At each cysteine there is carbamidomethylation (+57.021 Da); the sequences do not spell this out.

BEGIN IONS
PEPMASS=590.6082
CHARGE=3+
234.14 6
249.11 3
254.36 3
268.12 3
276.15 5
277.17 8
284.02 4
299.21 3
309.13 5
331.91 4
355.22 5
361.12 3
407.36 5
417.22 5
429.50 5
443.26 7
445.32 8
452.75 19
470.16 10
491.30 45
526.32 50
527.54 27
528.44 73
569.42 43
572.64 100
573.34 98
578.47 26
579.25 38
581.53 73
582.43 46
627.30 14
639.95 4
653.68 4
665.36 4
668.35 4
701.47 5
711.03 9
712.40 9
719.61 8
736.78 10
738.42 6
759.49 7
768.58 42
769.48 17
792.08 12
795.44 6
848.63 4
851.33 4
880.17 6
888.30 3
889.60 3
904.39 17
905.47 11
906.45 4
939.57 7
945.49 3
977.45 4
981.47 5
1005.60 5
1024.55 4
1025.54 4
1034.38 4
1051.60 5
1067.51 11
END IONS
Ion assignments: 234.14 [y2 +SK] | 904.39 [y8] | 452.75 [y8²⁺] | 1051.60 [y9 +M(ox)] | 526.32 [y9²⁺] | 981.47 [b9] | 491.30 [b9²⁺] | 768.58 [b14²⁺] | 905.47 [y8+i]
Match: CIAVGM(ox)AM(ox)DLVLDDSK - toss-up

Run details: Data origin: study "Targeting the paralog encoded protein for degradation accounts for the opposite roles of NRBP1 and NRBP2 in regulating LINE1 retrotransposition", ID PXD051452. The sample under study is from Homo sapiens. Recorded for this sample: strain: MCF-7; material: cells; extract: immunoprecipitate, in-gel trypsin digest. Digestion was done with trypsin. MS2 resolution: low (0.5 m/z tolerance).